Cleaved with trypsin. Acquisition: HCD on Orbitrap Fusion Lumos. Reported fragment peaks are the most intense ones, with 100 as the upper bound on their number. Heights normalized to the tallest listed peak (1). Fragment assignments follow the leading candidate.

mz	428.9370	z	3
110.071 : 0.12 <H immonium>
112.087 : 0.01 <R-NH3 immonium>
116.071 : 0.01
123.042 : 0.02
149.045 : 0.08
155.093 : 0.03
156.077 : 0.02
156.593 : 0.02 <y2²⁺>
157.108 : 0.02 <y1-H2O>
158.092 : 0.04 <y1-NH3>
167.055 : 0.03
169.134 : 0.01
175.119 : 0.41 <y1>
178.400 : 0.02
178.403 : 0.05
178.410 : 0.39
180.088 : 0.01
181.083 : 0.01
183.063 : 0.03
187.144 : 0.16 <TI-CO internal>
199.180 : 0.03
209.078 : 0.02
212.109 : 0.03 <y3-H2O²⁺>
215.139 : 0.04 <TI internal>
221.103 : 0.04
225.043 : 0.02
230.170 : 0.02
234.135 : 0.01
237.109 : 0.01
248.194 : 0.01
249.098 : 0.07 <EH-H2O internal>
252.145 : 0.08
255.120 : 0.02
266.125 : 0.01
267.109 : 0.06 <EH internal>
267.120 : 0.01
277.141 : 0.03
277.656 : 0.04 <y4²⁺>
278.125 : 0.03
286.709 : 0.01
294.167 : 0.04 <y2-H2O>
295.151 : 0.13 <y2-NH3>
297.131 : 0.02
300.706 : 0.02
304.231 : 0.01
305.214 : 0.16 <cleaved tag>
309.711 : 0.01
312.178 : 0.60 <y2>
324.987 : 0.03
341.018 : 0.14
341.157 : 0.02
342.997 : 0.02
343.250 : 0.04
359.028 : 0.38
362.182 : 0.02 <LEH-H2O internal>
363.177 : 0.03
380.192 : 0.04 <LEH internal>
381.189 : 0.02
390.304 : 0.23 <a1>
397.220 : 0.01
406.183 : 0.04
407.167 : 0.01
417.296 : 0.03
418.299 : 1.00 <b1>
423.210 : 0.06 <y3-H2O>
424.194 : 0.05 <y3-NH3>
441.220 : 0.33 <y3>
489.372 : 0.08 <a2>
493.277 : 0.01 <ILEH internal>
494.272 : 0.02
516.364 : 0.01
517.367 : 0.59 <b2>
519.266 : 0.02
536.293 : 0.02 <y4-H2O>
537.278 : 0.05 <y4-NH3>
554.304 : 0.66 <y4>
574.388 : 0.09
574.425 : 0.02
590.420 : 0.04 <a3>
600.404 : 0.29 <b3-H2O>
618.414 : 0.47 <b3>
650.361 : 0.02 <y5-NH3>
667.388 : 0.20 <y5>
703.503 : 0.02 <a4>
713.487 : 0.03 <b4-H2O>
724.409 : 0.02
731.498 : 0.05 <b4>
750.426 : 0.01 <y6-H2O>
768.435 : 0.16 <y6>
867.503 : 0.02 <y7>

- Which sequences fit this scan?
  (+304.21)-LVTILEHR (firm)

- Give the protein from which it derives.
  DNA repair protein XRCC2 (XRCC2, O43543), residues 92 to 99.

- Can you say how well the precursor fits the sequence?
  Taking 428.9368 as the calculated m/z, the error equals +0.4 ppm.